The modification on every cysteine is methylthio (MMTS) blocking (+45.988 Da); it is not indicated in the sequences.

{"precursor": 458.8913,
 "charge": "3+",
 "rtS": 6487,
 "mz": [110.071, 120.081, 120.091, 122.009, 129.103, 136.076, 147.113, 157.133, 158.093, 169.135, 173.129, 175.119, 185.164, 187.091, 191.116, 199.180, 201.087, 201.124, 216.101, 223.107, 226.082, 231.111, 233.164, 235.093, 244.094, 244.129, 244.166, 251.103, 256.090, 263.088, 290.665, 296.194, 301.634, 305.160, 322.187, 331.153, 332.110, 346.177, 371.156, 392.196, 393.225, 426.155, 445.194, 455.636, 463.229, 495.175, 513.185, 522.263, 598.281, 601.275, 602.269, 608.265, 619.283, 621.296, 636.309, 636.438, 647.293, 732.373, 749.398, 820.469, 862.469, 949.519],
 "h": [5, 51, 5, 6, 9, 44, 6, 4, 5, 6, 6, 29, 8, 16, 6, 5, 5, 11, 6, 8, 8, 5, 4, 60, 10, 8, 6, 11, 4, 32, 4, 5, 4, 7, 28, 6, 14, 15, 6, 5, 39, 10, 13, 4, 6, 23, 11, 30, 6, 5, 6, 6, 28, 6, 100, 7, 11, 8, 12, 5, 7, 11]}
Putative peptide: CLYSLINEAFR
Probability correct: 99%
Modifications: only the fixed ones; Elemental formula: C61H95N15O17S2; Matched intensity: 73%; Protein: Peroxisomal bifunctional enzyme (Ehhadh, P07896); Position in protein: 622-632; Species: Rattus norvegicus
Labelled peaks:
120.08 immonium F
122.01 a1
136.08 immonium Y
158.09 y1-NH3
173.13 internal SL-CO
175.12 y1
201.09 internal EA
201.12 internal SL
223.11 internal YS-CO
226.08 internal NE-H2O
235.09 a2
244.09 internal NE
251.10 internal YS
263.09 b2
305.16 y2-NH3
322.19 y2
393.23 y3
426.16 b3
495.18 b4-H2O
513.19 b4
522.26 y4
608.27 b5-H2O
619.28 y5-NH3
636.31 y5
732.37 y6-NH3
749.40 y6
862.47 y7
949.52 y8

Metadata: Sample species: Rattus norvegicus. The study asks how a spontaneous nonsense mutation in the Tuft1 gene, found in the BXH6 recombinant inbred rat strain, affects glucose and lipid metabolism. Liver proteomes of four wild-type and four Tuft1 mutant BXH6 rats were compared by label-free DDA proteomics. The sample: strain: BXH6 recombinant inbred; material: liver; genotype: Tuft1 nonsense mutant. The digestion used trypsin. Note that the data were acquired on Orbitrap Exploris 480 with HCD fragmentation.